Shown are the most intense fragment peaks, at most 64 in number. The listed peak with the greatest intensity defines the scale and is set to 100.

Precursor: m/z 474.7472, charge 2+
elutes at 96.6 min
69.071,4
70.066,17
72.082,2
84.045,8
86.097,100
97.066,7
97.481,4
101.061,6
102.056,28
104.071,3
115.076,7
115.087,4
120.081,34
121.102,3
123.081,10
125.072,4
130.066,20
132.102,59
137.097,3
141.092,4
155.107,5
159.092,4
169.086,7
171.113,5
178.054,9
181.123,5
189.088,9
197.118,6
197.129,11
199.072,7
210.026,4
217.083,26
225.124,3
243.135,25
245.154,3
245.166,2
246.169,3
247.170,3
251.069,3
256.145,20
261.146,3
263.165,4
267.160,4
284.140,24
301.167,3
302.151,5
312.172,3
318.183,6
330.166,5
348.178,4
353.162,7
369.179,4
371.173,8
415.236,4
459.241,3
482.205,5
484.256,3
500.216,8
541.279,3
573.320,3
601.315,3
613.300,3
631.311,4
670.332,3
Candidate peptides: {"IGFPWSEI": "99%"}
Formula: C47H65N9O12 | Intensity explained: 71% | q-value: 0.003 | Neutral mass: 947.480 Da | Peptide ends: one end was not made by the enzyme | Residues whose order the peaks leave open: I1-G2
Fragment ions: 70.066: imm. P | 84.045: imm. E-H2O | 86.097: imm. L/I | 102.056: imm. E | 120.081: imm. F | 132.102: y1 | 159.092: imm. W | 171.113: b2 | 189.088: internal SE-CO | 199.072: internal SE-H2O | 217.083: internal SE | 243.135: y2-H2O | 256.145: internal PW-CO | 261.146: y2 | 284.140: internal PW | 302.151: internal GFP | 318.183: b3 | 330.166: y3-H2O | 348.178: y3 | 353.162: internal PWS-H2O | 371.173: internal PWS | 415.236: b4 | 500.216: internal PWSE | 573.320: a5 | 601.315: b5 | 613.300: y5-H2O | 631.311: y5 | 670.332: b6-H2O

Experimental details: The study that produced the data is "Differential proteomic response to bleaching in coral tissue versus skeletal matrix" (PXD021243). Digestion was done with trypsin. Fragmentation: HCD; instrument: Q Exactive.